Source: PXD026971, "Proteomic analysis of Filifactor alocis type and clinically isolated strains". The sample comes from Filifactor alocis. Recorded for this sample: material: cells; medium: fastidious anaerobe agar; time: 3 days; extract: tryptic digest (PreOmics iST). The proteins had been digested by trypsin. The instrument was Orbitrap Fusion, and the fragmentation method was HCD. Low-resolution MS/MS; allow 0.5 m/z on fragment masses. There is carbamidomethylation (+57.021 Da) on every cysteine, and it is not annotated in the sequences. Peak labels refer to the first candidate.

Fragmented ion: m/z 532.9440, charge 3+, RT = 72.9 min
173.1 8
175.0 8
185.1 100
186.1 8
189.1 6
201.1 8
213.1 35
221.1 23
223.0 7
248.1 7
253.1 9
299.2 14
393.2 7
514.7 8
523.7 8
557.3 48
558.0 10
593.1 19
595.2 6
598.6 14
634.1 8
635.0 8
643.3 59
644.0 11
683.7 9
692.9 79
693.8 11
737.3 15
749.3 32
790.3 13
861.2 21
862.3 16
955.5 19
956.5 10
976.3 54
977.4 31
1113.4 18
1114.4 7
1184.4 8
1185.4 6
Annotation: 185.1 = a2, 692.9 = y12++, 643.3 = y5 or y11++, 976.3 = y8, 557.3 = y9++, 213.1 = b2, 749.3 = y13++, 977.4 = y8 isotope, 861.2 = y7, 593.1 = y10++, 1113.4 = y9, 790.3 = y6, 683.7 = y12-H2O++, 1184.4 = y10, 634.1 = y11-H2O++, 175.0 = y1, 1114.4 = y9 isotope, 393.2 = y3, 1185.4 = y10 isotope
Possible identities:
1. VLVTAHDAFSYFAR: 0.99
Formula: C75H109N19O20; Theoretical neutral mass: 1595.8096 Da; Precursor mass error: +0.3 ppm; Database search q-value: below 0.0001; Protein: ABC transporter, substrate-binding protein (HMPREF0389_00894, D6GQB9); Location: 201-214; Observed mass: 1595.810 Da